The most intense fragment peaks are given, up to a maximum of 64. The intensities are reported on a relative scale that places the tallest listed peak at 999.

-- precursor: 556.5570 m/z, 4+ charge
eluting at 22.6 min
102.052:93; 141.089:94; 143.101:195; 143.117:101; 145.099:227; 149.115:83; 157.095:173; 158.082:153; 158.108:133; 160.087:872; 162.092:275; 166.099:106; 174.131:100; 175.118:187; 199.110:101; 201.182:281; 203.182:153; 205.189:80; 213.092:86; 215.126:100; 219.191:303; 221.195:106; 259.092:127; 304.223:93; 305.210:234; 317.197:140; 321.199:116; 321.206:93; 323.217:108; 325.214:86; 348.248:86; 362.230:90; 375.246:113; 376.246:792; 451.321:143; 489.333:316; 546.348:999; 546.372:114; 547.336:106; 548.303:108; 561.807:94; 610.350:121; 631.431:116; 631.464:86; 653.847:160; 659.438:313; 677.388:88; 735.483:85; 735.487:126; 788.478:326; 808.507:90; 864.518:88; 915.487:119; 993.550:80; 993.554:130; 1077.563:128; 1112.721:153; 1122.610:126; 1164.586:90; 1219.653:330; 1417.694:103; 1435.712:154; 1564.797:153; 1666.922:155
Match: (itraq8)-ALGLEESPEEEGK(itraq8)AR (confidence 99%)
Precursor mass error: -0.7 ppm; Matched intensity: 41%; Protein's organism: Mus musculus; Observed mass: 2222.199 Da
Marked peaks:
y1: 175.12
intact tag: 305.21
b1: 376.25
b2: 489.33
b3: 546.35
y7++: 561.81
y9++: 653.85
b4: 659.44
y4: 735.48
b5: 788.48
y5: 864.52
y14-H2O++: 915.49
y6: 993.55
y7: 1122.61
y8: 1219.65
y10: 1435.71
y11: 1564.80

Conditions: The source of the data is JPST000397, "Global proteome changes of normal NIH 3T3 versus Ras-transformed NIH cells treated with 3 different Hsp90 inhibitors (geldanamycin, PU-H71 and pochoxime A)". The sample material stems from Mus musculus. The sample: material: cultured fibroblast cells; time: 24 h treatment; medium: DMEM with 10% fetal bovine serum; mixed in run: normal NIH-3T3 and Ras-transformed NIH-3T3 cells treated with vehicle (DMSO), geldanamycin, PU-H71 or pochoxime A. Proteolytic enzyme: trypsin. Recorded on TripleTOF 5600.